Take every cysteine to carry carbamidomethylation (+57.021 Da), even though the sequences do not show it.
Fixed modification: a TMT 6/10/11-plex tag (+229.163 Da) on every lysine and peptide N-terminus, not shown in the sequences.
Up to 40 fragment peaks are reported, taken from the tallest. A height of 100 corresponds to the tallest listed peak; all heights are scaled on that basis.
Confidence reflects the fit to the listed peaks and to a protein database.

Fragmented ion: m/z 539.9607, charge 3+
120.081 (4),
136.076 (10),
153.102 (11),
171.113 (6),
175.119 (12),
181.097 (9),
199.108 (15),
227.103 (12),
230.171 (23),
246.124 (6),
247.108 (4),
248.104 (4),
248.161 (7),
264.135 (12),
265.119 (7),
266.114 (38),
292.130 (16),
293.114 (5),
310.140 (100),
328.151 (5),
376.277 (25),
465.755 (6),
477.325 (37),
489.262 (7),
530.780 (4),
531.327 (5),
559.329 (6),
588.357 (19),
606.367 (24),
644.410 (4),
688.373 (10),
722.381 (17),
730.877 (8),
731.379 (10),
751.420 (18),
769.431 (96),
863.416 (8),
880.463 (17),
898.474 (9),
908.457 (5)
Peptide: SIEELERELDR
Match confidence: 90%
Other possibilities: none close
Modifications: only the fixed ones
Formula: C65[13C]4H117N18[15N]O25
Theoretical neutral mass: 1616.8573 Da
Explained intensity: 11%
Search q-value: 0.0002
Observed mass: 1616.860 Da
Order taken from the database: S1-E3, L5-D10
Fragment annotation: {"y1": 175.119, "y7 2+": 465.755, "b3": 559.329, "b4": 688.373, "b10 2+": 722.381, "tag ion": 230.171}

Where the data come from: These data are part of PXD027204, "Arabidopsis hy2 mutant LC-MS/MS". The biological material was derived from Arabidopsis thaliana. Sample conditions: strain: Col-4; material: seedlings; genotype: wild type; medium: half-strength Murashige and Skoog, 1% sucrose, agar; fraction: 5. Proteolytic enzyme: trypsin. Spectra were acquired by HCD fragmentation; the instrument was Orbitrap Fusion Lumos.